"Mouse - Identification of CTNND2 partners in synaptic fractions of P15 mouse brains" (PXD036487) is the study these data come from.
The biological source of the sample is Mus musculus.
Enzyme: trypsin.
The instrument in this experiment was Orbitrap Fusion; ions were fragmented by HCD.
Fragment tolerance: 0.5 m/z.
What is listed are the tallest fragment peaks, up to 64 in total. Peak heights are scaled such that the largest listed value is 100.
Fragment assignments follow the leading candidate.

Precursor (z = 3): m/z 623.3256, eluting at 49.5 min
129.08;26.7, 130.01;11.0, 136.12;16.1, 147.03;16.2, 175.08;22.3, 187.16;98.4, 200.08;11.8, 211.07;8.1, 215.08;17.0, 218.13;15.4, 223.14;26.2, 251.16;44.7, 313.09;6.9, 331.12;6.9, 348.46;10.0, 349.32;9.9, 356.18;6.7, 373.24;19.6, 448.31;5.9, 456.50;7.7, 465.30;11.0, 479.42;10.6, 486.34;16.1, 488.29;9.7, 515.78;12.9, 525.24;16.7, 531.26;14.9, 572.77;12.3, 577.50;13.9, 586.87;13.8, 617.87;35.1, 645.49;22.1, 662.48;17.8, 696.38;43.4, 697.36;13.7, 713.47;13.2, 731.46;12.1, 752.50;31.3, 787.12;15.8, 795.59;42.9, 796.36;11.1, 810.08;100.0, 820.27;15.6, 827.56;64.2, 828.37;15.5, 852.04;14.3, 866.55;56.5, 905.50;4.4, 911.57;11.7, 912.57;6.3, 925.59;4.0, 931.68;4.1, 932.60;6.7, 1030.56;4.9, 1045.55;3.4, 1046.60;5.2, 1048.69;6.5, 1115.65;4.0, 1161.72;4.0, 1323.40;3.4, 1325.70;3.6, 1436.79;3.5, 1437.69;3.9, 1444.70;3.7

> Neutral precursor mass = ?
It is 1866.955 Da, since (m/z − 1.00728) × 3 gives that value.

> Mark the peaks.
175.08,y1 +R
373.24,y3 +PT
187.16,y3^2+
486.34,y4 +I
696.38,y6 +PL
911.57,y8 +TN
456.50,y8^2+
1048.69,y9 +H
1161.72,y10 +L
731.46,y12^2+ +HY
488.29,y12^3+
795.59,y13^2+ +Q
820.27,b6
479.42,b7^2+ +H
586.87,b9^2+ +TN
356.18,y3-NH3
1030.56,y9-H2O
515.78,y9-H2O^2+
1444.70,y12-NH3
251.16,a2
136.12,imm. Y
697.36,y6 isotope
912.57,y8 isotope

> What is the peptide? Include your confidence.
1. MFQHYLHTNPLIPTR (very strong)

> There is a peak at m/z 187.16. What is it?
Ion y3^2+ is the peak at m/z 187.16: the last 3 residues (PTR), charge 2+.

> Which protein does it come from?
EP300 interacting inhibitor of differentiation 2B (Eid2b, E9Q2Y0), residues 85 to 99.